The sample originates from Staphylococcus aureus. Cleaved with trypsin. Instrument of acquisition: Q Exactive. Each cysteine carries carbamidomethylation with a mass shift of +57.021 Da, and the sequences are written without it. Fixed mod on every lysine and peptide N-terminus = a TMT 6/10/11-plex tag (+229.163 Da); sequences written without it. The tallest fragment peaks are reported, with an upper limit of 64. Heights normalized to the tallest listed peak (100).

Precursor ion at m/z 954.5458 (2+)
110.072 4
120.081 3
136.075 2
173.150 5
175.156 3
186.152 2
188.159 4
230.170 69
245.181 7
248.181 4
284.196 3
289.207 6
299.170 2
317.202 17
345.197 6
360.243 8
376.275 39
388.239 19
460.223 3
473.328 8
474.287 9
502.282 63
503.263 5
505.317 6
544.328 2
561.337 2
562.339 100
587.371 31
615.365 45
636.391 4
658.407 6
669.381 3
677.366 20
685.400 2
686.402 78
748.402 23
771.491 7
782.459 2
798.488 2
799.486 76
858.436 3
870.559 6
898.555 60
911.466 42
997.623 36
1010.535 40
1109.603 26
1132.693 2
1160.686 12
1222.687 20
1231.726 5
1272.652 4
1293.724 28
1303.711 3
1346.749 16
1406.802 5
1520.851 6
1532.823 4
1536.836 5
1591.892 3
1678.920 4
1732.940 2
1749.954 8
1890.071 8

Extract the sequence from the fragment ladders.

The precursor appears at m/z 954.5458 with charge 2+; its neutral mass is 1907.077 Da.

Stepping through the y ions from the C-terminus, beginning from water plus a proton (19.018):
y1 376.275: +357.257 = K(+229.16)
y2 505.317: +129.042 = E
y3 562.339: +57.022 = G
y4 677.366: +115.027 = D
y5 748.402: +71.036 = A
y6 911.466: +163.064 = Y
y7 1010.535: +99.069 = V
y8 1109.603: +99.068 = V
y9 1222.687: +113.084 = L/I
y10 1293.724: +71.037 = A
y11 1406.802: +113.078 = L/I
y12 1520.851: +114.049 = N
y13 1591.892: +71.041 = A
The gap from the last y ion to the whole peptide (MH+) is 316.19, which corresponds to S with the terminal +229.16

b fragments, read from the N-terminus, starting with one proton (1.007):
b1 317.202: +316.195 = S with the terminal +229.16
b2 388.239: +71.037 = A
b3 502.282: +114.043 = N
b4 615.365: +113.083 = L/I
b5 686.402: +71.037 = A
b6 799.486: +113.084 = L/I
b7 898.555: +99.069 = V
b8 997.623: +99.068 = V
b9 1160.686: +163.063 = Y
b10 1231.726: +71.040 = A
b11 1346.749: +115.023 = D
b? 1532.823: +186.074 = perhaps W, or A + D, or E + G (order unknown)
Gap between the last b ion and the whole peptide (MH+, less water): 357.25 = K(+229.16)

The spectrum is assigned to SANIALVVYADGEK, calculated mass 1907.077 Da. The ladders do not distinguish L from I.

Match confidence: near certain
Explained peaks: 376.275: y1, 505.317: y2, 562.339: y3, 677.366: y4, 748.402: y5, 911.466: y6, 1010.535: y7, 1109.603: y8, 1222.687: y9, 1293.724: y10, 1406.802: y11, 1520.851: y12, 1591.892: y13, 317.202: b1, 388.239: b2, 502.282: b3, 615.365: b4, 686.402: b5, 799.486: b6, 898.555: b7, 997.623: b8, 1160.686: b9, 1231.726: b10, 1346.749: b11, 1532.823: b13, 544.328: y3-H2O, 669.381: b5-NH3, 782.459: b6-NH3, 289.207: a1, 360.243: a2, 474.287: a3, 587.371: a4, 658.407: a5, 771.491: a6, 870.559: a7, 1132.693: a9, 284.196: internal ALV, 299.170: internal ANI, 136.075: imm Y, 230.170: tag ion